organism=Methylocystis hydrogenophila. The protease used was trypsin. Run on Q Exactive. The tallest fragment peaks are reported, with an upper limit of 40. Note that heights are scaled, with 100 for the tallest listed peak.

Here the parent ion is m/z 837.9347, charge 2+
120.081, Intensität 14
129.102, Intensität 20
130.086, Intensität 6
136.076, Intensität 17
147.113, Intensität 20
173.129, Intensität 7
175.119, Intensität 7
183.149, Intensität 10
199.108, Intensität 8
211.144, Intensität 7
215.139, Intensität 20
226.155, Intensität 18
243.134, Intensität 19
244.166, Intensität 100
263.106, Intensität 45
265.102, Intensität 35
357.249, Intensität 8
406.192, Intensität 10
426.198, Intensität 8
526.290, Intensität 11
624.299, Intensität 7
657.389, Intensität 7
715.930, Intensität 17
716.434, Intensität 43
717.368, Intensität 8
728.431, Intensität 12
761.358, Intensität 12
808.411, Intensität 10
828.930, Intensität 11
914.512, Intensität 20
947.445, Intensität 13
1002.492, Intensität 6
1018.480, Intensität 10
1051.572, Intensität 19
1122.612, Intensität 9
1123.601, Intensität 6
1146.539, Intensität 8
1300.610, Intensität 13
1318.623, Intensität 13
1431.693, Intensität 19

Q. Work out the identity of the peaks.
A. immonium F = 120.08; y1-H2O = 129.10; y1-NH3 = 130.09; immonium Y = 136.08; y1 = 147.11; int LP-CO = 183.15; int LP = 211.14; a2 = 215.14; y2-H2O = 226.16; b2 = 243.13; y2 = 244.17; y3 = 357.25; b3 = 406.19; y10²⁺ = 526.29; b5 = 624.30; y7 = 657.39; y8 = 728.43; b6 = 761.36; parent-H2O²⁺ = 828.93; y9 = 914.51; b7 = 947.45; b8 = 1018.48; y10 = 1051.57; y11 = 1122.61; b10 = 1146.54; b12-H2O = 1300.61; b12 = 1318.62; b13 = 1431.69

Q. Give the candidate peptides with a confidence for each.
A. EIYFAHWAGATALPK - high

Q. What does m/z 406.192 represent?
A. What appears at m/z 406.192 is b3, namely the first 3 residues (EIY), charge 1+.

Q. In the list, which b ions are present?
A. b2, b3, b5, b6, b7, b8, b10, b12 and b13.

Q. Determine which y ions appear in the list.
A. y1, y2, y3, y7, y8, y9, y10 and y11.